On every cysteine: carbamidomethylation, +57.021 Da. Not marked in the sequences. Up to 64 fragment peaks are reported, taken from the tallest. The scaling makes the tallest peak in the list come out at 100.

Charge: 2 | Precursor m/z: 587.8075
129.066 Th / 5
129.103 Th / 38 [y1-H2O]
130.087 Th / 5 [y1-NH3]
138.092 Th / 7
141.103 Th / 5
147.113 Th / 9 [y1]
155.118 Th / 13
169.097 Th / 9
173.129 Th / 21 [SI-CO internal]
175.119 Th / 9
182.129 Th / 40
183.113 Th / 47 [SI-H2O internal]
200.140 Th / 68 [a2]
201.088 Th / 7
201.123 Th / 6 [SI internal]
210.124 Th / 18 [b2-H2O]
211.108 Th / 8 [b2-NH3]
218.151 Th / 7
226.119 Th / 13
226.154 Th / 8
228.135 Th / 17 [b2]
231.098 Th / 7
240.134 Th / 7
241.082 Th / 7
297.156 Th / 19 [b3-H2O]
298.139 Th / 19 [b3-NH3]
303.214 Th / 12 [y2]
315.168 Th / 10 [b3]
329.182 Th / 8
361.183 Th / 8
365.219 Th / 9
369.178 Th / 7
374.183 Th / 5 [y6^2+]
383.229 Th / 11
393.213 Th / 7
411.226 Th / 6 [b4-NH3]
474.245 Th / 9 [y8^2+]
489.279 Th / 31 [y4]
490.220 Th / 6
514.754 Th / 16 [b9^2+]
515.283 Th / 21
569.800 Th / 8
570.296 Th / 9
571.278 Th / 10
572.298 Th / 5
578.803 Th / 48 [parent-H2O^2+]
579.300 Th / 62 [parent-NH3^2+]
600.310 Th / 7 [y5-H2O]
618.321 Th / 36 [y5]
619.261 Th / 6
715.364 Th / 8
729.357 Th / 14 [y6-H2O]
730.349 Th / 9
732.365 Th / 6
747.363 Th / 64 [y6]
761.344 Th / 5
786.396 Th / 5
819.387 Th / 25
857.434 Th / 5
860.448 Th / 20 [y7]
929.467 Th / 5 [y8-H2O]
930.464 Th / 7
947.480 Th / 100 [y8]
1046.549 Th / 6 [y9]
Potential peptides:
  QVSIEEGERK [0.99]
Molecular formula: C48H83N15O19 | Calculated monoisotopic mass: 1173.5990 Da | Explained intensity: 69% | Backbone bonds with an ion: 8 of 9 | Neutral mass: 1173.600 Da | Order taken from the database: G7-E8

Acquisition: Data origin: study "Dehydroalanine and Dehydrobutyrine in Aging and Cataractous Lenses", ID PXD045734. The material is from Homo sapiens. The sample: material: lens fiber cells; extract: urea-insoluble fraction. The proteins underwent trypsin digestion. The fragmentation method was HCD, and the measurements were made on Q Exactive.